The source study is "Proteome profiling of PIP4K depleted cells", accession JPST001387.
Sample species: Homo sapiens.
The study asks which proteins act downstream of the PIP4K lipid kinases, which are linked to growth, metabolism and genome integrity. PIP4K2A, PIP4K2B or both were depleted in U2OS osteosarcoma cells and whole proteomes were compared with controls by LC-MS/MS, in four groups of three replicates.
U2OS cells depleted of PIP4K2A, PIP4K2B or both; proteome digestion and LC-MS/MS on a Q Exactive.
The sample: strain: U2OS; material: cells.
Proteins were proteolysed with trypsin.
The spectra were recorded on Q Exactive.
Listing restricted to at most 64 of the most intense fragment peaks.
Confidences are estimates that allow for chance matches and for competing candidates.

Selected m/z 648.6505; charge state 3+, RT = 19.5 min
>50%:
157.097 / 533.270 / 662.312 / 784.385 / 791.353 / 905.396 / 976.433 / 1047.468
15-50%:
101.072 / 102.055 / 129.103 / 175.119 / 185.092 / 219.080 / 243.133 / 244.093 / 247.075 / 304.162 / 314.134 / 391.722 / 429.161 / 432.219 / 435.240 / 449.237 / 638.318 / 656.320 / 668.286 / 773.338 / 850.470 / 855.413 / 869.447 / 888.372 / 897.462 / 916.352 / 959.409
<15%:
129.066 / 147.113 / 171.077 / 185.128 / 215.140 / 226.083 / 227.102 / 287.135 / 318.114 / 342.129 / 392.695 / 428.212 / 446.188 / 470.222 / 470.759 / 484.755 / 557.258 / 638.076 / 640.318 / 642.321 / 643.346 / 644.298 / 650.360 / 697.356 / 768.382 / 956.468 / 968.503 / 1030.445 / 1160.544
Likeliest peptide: SPEDKVQIAANEETQER (0.99)
Monoisotopic mass: 1942.9232 Da | Intensity explained: 73% | Cleavages seen: 15 of 16 | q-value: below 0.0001 | Observed mass: 1942.930 Da | Order taken from the database: S1-P2
Peaks accounted for: {"101.072": "immonium Q", "102.055": "immonium E", "157.097": "a2", "175.119": "y1", "185.092": "b2", "185.128": "int(IA)", "226.083": "int(NE-H2O)", "227.102": "int(PE)", "244.093": "int(NE)", "287.135": "y2-NH3", "304.162": "y2", "314.134": "b3", "342.129": "int(PED)", "392.695": "b7++", "429.161": "b4", "432.219": "y3", "449.237": "b8++", "470.222": "int(PEDK)", "484.755": "b9++", "533.270": "y4", "557.258": "b5", "638.318": "b6-H2O", "644.298": "y5-H2O", "656.320": "b6", "662.312": "y5", "697.356": "int(PEDKVQ)", "773.338": "y6-H2O", "784.385": "b7", "791.353": "y6", "888.372": "y7-NH3", "897.462": "b8", "905.396": "y7", "959.409": "y8-NH3", "968.503": "b9", "976.433": "y8", "1030.445": "y9-NH3", "1047.468": "y9", "1160.544": "y10"}